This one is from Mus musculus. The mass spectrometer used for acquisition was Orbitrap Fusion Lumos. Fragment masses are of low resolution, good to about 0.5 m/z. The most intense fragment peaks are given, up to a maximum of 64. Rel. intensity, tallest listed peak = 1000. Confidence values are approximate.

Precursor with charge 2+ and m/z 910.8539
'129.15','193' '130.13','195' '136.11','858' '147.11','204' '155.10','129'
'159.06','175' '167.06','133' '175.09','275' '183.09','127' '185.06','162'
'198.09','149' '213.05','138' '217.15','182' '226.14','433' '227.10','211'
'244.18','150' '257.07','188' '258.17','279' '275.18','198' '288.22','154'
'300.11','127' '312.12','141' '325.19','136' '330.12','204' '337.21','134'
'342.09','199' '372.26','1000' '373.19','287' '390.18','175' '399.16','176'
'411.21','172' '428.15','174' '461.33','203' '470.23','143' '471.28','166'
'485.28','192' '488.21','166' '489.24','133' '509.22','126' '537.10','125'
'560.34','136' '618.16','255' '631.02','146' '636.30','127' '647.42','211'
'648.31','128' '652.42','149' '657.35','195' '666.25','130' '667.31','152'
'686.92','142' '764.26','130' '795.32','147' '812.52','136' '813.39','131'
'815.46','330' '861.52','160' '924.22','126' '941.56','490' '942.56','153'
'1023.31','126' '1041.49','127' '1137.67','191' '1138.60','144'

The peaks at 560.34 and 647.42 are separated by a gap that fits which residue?
The two peaks differ by 87.08; this matches serine (S), residue mass 87.03.

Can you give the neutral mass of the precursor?
1819.693 Da, found by subtracting 1.00728 from the m/z and multiplying the difference by 2.

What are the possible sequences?
GPS(ph)PS(ph)PVGS(ph)PASVAQSR
ID confidence: 99%

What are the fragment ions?
b2 155.10; y1 175.09; y2-18 244.18; y3-18 372.26; y3-18 M+1 373.19; y3 390.18; y4 461.33; b5-98 488.21; y5 560.34; y6 647.42; b7-18 764.26; y8 815.46; y10-98 941.56; y10-98 M+1 942.56; y12-98 1137.67

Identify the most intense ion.
For m/z 372.26, the assignment is y3-18: the last 3 residues (QSR), charge 1+ after loss of water.